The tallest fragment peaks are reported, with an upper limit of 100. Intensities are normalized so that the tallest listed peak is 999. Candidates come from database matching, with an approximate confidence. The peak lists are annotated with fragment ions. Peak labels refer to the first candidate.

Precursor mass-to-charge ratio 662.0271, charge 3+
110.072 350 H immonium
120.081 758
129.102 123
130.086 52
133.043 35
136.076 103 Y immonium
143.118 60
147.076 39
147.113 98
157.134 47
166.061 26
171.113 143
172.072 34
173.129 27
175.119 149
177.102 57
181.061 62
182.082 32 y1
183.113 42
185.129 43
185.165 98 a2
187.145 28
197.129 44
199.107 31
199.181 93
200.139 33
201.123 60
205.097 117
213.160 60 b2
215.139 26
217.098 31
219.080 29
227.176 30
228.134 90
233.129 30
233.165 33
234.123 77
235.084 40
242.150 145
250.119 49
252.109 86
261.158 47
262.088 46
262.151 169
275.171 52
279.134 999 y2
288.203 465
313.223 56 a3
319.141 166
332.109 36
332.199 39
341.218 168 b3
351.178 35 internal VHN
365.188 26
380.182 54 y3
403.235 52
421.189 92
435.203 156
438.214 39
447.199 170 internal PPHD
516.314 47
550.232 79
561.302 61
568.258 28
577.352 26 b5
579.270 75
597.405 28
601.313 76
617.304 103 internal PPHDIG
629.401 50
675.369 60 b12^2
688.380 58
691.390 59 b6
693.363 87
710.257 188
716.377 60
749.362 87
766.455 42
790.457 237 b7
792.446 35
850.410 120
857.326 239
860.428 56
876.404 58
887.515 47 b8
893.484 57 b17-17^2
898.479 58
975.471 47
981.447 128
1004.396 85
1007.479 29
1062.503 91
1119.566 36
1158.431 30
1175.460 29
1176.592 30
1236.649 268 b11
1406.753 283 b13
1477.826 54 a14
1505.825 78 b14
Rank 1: LVQVHNVPPHDIGVVTPY
Confidence: confident
Modified residues: none
Elemental formula: C92H142N24O25
Mass error: +0.8 ppm
Cleavages seen: 13 of 17
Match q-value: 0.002
Observed mass: 1983.059 Da
Termini: one end was not made by the enzyme

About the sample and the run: Organisms in this study: Spodoptera frugiperda and Trichoplusia ni. Sample details: strain: Sf21; material: cells; extract: tryptic peptides, high pH reversed-phase prefractionated; method: MaxQuant Andromeda peak list, HCD FTMS. Digestion was done with trypsin. Processing: isotope clusters collapsed and converted to charge 1; other peaks left as measured.